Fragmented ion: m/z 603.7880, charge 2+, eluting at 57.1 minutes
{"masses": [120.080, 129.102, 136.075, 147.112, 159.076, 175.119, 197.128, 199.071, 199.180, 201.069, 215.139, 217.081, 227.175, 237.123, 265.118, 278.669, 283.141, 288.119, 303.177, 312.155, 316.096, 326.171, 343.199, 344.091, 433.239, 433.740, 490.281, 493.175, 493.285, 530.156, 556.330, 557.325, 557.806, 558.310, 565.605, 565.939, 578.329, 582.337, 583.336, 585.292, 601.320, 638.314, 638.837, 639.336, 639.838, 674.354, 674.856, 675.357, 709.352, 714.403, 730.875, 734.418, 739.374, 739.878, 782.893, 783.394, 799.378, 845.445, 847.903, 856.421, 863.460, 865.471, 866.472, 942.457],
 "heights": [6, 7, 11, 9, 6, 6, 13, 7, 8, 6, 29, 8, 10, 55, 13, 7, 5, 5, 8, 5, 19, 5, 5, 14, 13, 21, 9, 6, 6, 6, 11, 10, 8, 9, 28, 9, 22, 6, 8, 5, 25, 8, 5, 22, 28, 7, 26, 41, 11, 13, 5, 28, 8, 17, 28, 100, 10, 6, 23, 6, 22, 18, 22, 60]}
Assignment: TYC(nem)LPEVEK
Estimated probability: 98%
Mods: N-ethylmaleimide on C3 | Elemental formula: C54H83N11O18S | Calculated mass: 1205.5638 Da | Mass error: -2.0 ppm | Backbone bonds with an ion: 4 of 8 | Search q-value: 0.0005 | Protein: Phosphomannomutase (FGENESH: predicted gene_1.781, A0A0K3C8W8)
Labelled peaks: 129.102 y1-18, 136.075 imm(Y), 147.112 y1, 237.123 a2, 265.118 b2, 493.175 b3, 601.320 y5, 714.403 y6, 942.457 y7

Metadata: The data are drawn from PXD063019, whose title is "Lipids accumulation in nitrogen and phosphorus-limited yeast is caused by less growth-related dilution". The study covers Yarrowia lipolytica and Rhodotorula toruloides. The sample: strain: IFO0880; material: cells; method: label-free data-dependent acquisition, Orbitrap Fusion Lumos. The protease here was trypsin. Fragmentation was carried out by HCD.